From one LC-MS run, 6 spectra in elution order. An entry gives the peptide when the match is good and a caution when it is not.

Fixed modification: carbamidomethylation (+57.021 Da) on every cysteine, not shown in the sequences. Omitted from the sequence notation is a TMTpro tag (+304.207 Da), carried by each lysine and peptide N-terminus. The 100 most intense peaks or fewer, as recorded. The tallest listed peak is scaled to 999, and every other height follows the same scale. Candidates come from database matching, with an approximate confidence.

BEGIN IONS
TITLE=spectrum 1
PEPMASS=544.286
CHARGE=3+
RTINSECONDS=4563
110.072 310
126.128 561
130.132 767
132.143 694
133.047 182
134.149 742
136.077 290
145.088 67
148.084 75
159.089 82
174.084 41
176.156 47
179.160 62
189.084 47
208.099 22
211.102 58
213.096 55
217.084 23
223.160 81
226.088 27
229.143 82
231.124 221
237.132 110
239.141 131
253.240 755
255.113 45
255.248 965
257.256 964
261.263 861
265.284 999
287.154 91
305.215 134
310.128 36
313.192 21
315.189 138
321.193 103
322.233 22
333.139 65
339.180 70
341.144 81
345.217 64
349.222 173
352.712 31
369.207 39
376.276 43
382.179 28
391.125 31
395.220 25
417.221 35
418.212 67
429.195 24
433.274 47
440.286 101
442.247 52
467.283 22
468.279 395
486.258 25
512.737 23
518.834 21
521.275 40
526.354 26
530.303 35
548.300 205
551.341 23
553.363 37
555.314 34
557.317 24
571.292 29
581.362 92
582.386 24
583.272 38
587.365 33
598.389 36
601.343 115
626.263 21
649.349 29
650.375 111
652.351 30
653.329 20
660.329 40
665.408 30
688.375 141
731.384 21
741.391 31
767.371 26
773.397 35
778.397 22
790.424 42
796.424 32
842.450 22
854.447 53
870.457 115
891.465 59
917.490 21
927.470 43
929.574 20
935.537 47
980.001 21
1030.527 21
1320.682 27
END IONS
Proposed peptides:
  YICTTSAIQNR (prob. 90%)
Ions assigned:
126.128	tag reporter
130.132	tag reporter
132.143	tag reporter
134.149	tag reporter
136.077	Y immonium
305.215	tag ion
395.220	y7++
417.221	y3+
440.286	a1+
468.279	b1+
530.303	y4+
553.363	a2+
581.362	b2+
601.343	y5+
688.375	y6+
741.391	b3+
842.450	b4+
1030.527	b6+

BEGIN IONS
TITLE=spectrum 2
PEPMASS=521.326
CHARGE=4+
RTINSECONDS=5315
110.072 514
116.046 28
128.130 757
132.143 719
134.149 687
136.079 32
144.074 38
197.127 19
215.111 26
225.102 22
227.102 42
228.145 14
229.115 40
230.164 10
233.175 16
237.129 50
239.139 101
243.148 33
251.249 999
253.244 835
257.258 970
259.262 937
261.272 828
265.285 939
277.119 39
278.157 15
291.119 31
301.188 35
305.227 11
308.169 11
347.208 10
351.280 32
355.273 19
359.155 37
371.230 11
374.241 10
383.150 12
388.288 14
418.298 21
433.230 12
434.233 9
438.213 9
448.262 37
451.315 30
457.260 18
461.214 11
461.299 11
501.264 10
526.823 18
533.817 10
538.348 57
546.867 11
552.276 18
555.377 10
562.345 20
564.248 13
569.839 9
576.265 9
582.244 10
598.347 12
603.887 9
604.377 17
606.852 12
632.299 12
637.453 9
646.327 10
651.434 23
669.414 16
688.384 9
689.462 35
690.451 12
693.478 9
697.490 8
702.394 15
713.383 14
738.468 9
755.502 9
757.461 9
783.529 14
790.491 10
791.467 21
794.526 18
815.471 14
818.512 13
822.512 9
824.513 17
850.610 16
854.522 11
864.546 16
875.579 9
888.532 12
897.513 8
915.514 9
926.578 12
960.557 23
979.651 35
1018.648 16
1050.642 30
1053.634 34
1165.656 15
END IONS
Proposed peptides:
  IKELDHSISK (prob. 90%)
Ions assigned:
110.072	H immonium
128.130	tag reporter
132.143	tag reporter
134.149	tag reporter
418.298	b1+
451.315	y1+
538.348	y2+
546.867	b4++
604.377	b5++
651.434	y3+
738.468	y4+
850.610	b2+
979.651	b3+

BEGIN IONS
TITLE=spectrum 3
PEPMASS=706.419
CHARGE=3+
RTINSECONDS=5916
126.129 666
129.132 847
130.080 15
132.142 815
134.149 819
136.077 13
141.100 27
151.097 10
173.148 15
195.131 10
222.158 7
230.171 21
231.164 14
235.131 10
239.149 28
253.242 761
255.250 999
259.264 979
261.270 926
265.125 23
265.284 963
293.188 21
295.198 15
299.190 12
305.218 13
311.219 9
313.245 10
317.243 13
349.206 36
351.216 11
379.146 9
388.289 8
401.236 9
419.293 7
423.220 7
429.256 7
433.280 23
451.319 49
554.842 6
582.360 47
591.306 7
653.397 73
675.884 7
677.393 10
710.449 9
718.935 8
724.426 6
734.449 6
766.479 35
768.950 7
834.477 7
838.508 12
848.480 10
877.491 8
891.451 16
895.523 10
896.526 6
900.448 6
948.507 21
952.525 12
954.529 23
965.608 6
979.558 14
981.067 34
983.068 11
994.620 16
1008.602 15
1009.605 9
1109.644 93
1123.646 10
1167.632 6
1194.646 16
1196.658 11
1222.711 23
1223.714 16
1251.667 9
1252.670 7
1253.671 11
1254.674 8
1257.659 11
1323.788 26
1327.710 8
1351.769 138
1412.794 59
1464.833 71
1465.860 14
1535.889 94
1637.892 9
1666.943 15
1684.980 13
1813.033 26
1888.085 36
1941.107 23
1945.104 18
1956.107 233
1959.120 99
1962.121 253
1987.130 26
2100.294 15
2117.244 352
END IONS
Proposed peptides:
  QKEDLELAMK (prob. 90%)
Ions assigned:
126.129	tag reporter
129.132	tag reporter
132.142	tag reporter
134.149	tag reporter
451.319	y1+
582.360	y2+
653.397	y3+
724.426	b7-NH3++
766.479	y4+
834.477	y9-NH3++
895.523	y5+
896.526	y5+ iso1
994.620	b3+
1008.602	y6+
1009.605	y6+ iso1
1109.644	b4+
1123.646	y7+
1351.769	b6+
1535.889	b8+
1666.943	b9+
1684.980	y9+
2117.244	prec+

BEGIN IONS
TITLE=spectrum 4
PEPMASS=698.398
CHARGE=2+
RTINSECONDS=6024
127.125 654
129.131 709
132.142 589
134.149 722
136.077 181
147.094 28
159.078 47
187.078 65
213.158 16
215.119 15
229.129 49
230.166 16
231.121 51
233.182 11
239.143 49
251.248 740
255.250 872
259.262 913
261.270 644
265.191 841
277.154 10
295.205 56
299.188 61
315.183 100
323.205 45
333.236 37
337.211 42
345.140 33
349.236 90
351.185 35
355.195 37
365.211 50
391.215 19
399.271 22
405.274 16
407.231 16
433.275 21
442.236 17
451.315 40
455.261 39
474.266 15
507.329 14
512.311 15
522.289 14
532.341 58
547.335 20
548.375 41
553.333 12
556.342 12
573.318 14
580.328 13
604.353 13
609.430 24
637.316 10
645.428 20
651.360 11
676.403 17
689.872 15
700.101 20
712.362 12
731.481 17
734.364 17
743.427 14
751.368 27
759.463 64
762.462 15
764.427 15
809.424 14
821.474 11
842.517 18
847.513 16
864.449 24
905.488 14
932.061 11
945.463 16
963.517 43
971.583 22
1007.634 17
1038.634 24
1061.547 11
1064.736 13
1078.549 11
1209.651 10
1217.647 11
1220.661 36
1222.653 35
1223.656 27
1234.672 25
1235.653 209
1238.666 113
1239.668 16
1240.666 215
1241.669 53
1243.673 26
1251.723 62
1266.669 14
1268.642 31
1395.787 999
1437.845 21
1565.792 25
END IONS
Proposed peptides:
  QVLNYLGER (prob. 90%)
Ions assigned:
127.125	tag reporter
129.131	tag reporter
132.142	tag reporter
134.149	tag reporter
136.077	Y immonium
405.274	a1+
433.275	b1+
474.266	y4+
532.341	b2+
637.316	y5+
645.428	b3+
689.872	prec-NH3++
751.368	y6+
759.463	b4+
864.449	y7+
905.488	b5-NH3+
963.517	y8+
1395.787	prec+

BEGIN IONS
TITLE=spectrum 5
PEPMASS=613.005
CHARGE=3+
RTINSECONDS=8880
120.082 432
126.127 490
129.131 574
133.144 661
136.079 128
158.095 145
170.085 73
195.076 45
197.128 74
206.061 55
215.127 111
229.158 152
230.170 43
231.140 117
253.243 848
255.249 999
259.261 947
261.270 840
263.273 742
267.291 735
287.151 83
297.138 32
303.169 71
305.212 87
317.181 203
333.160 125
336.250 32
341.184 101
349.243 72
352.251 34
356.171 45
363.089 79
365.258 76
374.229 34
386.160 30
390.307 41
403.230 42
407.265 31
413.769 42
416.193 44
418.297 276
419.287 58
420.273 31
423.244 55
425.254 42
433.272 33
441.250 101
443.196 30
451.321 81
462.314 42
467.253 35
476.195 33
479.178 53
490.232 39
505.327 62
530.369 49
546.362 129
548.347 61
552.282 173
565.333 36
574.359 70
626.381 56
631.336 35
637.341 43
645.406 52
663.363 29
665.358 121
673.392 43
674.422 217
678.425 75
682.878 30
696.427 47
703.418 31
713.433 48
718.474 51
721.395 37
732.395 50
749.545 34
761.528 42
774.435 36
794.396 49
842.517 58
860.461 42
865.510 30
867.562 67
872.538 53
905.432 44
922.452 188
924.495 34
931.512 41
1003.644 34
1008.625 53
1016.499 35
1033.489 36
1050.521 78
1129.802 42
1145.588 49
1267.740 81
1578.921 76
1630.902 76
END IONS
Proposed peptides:
  LQQLQQELETFR (prob. 99%)
Ions assigned:
120.082	F immonium
126.127	tag reporter
129.131	tag reporter
133.144	tag reporter
158.095	y1-NH3+
305.212	tag ion
390.307	a1+
418.297	b1+
546.362	b2+
552.282	y4+
637.341	y10-H2O++
665.358	y5+
674.422	b3+
794.396	y6+
905.432	y7-NH3+
922.452	y7+
1033.489	y8-NH3+
1050.521	y8+
1145.588	y9-H2O+
1267.740	b8-H2O+

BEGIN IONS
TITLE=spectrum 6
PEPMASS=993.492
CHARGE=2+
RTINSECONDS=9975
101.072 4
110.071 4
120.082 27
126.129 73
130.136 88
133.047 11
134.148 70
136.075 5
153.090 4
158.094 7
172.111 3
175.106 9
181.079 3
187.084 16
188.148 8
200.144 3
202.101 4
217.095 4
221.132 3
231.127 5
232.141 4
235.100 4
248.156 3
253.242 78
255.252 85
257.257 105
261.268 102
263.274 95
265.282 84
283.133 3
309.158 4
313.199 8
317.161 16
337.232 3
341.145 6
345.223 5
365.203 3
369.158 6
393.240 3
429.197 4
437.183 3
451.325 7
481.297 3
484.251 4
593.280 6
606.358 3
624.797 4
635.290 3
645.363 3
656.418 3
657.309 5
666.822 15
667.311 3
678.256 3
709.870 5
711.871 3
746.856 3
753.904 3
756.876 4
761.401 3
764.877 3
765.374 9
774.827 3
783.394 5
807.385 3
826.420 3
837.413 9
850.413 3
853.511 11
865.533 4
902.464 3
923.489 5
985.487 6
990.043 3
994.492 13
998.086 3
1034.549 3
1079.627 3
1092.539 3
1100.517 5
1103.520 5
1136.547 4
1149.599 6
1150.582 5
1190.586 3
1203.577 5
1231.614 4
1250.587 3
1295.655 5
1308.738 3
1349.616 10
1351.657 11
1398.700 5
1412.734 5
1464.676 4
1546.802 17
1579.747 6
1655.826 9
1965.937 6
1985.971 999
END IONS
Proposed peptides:
  GMLEDALDAFCQVGR (prob. 60%)
  none of these (prob. 40%)
Ions assigned:
101.072	Q immonium
120.082	F immonium
126.129	tag reporter
130.136	tag reporter
134.148	tag reporter
158.094	y1-NH3+
232.141	y2+
313.199	y3-H2O+
606.358	b3+
837.413	y7+
850.413	b5+
1034.549	b7+
1136.547	y10+
1149.599	b8+
1985.971	prec+

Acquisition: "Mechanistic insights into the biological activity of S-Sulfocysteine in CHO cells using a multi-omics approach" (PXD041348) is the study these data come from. The biological source of the sample is Cricetulus griseus. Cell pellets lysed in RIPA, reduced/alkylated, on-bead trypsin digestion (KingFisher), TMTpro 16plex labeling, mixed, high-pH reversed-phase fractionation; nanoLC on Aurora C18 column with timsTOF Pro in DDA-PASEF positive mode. Sample conditions: run type: fraction series; strain: CHO-K1 GS; material: cells; extract: tryptic peptides, high pH reversed-phase fraction; fraction: fraction 3. Proteolytic enzyme: trypsin. MS used: timsTOF Pro.